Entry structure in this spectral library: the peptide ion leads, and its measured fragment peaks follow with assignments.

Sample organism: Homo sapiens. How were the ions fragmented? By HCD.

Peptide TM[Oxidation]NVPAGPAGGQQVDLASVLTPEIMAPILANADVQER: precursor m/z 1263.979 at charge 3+
• 2025.016;4
• 1981.053;4 "y18"
• 1867.957;7 "y17"
• 1766.911;38 "y16"
• 1623.793;4 "b17"
• 1562.819;6
• 1544.800;3
• 1540.816;4 "y14"
• 1461.768;5
• 1439.658;4 "b15"
• 1427.731;23 "y13"
• 1330.674;6
• 1324.626;7 "b14"
• 1296.691;28 "y12"
• 1249.625;4
• 1231.606;13
• 1225.654;100 "y11"
• 1162.585;10
• 1097.507;4 "b12"
• 1091.546;8
• 1063.527;4
• 1015.517;13 "y9"
• 1012.510;4
• 978.464;18
• 902.432;21 "y8"
• 896.440;5
• 883.960;8 "y16^2"
• 863.437;8
• 855.402;8 "b9"
• 847.404;6
• 846.904;6
• 838.394;4
• 831.394;16 "y7"
• 812.390;7
• 776.874;8
• 764.369;6
• 720.332;5
• 717.352;6 "y6"
• 687.312;7 "b7"
• 662.820;4
• 646.316;6 "y5"
• 643.315;4
• 636.310;4
• 630.292;11 "b6"
• 625.299;4
• 613.340;8
• 542.265;15 "PEIMA internal"
• 531.289;12 "y4"
• 514.270;6
• 471.227;9 "PEIM internal"
• 462.201;83 "b4"
• 441.235;4 "LTPE internal"
• 434.206;26 "a4"
• 432.220;8 "y3"
• 429.178;4
• 394.207;4 "PAGPA internal"
• 363.133;21 "b3"
• 340.187;22 "PEI internal"
• 328.150;4 "TPE internal"
• 312.191;4 "LTP internal"
• 249.090;15 "b2"
• 227.102;21 "PE internal"
• 199.108;5 "TP internal"
• 175.119;5 "y1"
Probability correct: 99%

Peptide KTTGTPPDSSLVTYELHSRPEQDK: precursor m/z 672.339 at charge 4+
• 1239.609;4
• 1109.577;6 "y9"
• 1085.545;16 "b11"
• 1067.541;6 "b11-18"
• 1051.513;12 "y18^2 13C"
• 1051.012;9 "y18^2"
• 1002.993;8 "y17^2 13C"
• 1002.494;5 "y17^2"
• 996.487;15 "y8"
• 972.468;17 "b10"
• 954.455;19 "b10-18"
• 945.474;10
• 901.951;8
• 901.463;8 "y15^2"
• 867.420;6 "b9-18"
• 859.427;14 "y7"
• 858.447;16 "y14^2 13C"
• 857.943;14 "y14^2"
• 801.901;74 "y13^2 13C"
• 801.399;65 "y13^2"
• 798.395;11 "b8"
• 792.895;11 "y13-18^2 13C"
• 792.400;10 "y13-18^2"
• 751.865;100 "y12^2"
• 743.855;4
• 743.365;9 "y12-18^2 13C"
• 742.862;7 "y12-18^2"
• 737.355;5
• 733.696;23 "y19^3 13C"
• 733.362;14 "y19^3"
• 728.850;6
• 728.351;6
• 727.359;6
• 701.343;48 "y11^2"
• 678.811;6
• 619.813;15 "y10^2"
• 616.295;8 "y5"
• 611.303;7 "y10-17^2"
• 610.804;5 "y10-18^2"
• 586.319;6 "b6"
• 583.367;7
• 555.289;13 "y9^2"
• 534.273;7 "b11-18^2"
• 525.267;7
• 502.251;5
• 501.580;5 "y12^3"
• 498.746;12 "y8^2"
• 489.267;29 "b5"
• 477.731;7 "b10-18^2"
• 471.258;15 "b5-18"
• 468.725;15
• 466.194;4
• 459.720;5
• 455.288;4
• 448.182;4
• 394.163;7 "TYE internal"
• 310.140;11 "PPD internal"
• 293.113;4 "YE internal"
• 265.118;7 "TY internal"
• 237.124;9 "TY-28 internal"
• 201.123;6 "SL internal"
• 173.129;7 "SL-28 internal"
• 136.076;5 "imm. Y"
• 129.103;11 "y1-18"
Probability correct: 99%